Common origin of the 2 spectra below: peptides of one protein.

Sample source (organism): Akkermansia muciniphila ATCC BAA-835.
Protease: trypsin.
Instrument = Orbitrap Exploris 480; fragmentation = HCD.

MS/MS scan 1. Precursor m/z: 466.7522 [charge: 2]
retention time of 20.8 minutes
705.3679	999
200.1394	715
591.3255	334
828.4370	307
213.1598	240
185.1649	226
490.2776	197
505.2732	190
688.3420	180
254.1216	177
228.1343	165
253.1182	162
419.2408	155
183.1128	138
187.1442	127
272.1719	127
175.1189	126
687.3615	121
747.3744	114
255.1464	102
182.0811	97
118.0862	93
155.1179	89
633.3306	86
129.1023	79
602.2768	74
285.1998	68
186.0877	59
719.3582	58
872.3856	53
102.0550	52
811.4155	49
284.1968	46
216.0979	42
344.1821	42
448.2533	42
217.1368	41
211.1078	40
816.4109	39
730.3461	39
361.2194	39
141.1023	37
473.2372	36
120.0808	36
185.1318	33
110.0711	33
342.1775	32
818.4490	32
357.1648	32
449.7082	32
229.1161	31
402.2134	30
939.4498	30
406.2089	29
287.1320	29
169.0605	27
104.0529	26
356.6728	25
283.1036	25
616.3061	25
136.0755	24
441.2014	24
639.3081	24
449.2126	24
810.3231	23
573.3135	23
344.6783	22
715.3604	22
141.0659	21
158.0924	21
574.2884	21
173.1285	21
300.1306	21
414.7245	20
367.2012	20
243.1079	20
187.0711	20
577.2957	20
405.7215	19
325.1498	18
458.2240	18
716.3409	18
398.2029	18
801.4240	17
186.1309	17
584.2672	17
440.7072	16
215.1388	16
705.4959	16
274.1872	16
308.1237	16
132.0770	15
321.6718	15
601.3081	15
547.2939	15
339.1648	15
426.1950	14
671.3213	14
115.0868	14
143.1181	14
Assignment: NLNTAFPR [99%]
Fragment assignments: 705.3679 y6; 200.1394 a2; 591.3255 y5; 490.2776 y4; 688.3420 y6-NH3; 228.1343 b2; 419.2408 y3; 272.1719 y2; 175.1189 y1; 687.3615 y6-H2O; 255.1464 y2-NH3; 216.0979 internal NT; 344.1821 y6-H2O^2+; 211.1078 b2-NH3; 120.0808 imm F; 342.1775 b3; 818.4490 y7; 402.2134 y3-NH3; 573.3135 y5-H2O; 344.6783 y6-NH3^2+; 158.0924 y1-NH3; 325.1498 b3-NH3; 801.4240 y7-NH3; 426.1950 b4-NH3

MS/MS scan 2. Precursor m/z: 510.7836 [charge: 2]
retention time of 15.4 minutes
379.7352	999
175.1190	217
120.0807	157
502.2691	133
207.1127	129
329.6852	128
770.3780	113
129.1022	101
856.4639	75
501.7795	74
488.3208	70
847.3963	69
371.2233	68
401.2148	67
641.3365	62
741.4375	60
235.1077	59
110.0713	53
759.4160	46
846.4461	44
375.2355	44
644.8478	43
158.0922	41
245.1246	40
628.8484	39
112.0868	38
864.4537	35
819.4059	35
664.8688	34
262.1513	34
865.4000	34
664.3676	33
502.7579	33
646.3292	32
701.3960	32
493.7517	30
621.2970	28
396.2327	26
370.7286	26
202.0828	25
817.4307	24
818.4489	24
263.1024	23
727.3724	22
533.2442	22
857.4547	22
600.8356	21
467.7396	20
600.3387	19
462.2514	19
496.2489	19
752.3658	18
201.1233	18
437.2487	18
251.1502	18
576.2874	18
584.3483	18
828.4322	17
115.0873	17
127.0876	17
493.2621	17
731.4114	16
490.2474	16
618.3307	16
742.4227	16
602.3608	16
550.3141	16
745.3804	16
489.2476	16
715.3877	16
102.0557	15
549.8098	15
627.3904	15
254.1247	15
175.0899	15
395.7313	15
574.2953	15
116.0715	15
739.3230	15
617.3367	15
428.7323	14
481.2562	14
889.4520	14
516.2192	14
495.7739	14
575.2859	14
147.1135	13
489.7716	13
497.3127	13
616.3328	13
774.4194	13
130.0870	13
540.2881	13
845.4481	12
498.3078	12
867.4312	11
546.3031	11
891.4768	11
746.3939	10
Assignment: FDNRIISR [99%]
Fragment assignments: 379.7352 y6^2+; 175.1190 y1; 120.0807 imm F; 502.2691 precursor-NH3^2+; 856.4639 y7-NH3; 501.7795 precursor-H2O^2+; 488.3208 y4; 371.2233 y6-NH3^2+; 741.4375 y6-NH3; 235.1077 a2; 759.4160 b6; 846.4461 b7; 375.2355 y3; 158.0922 y1-NH3; 245.1246 y2-NH3; 112.0868 imm R-NH3; 262.1513 y2; 646.3292 b5; 370.7286 y6-H2O^2+; 818.4489 a7; 263.1024 b2; 533.2442 b4; 201.1233 internal IS; 437.2487 y7^2+; 828.4322 b7-H2O; 627.3904 y5-NH3; 428.7323 y7-NH3^2+; 516.2192 b4-NH3

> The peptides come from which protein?
HNH Cas9-type domain-containing protein (Amuc_2010, B2UP49).

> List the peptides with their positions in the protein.
NLNTAFPR (192-199), FDNRIISR (266-273).

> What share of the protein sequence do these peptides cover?
The peptides include 16 of the 1101 residues of the protein (1%).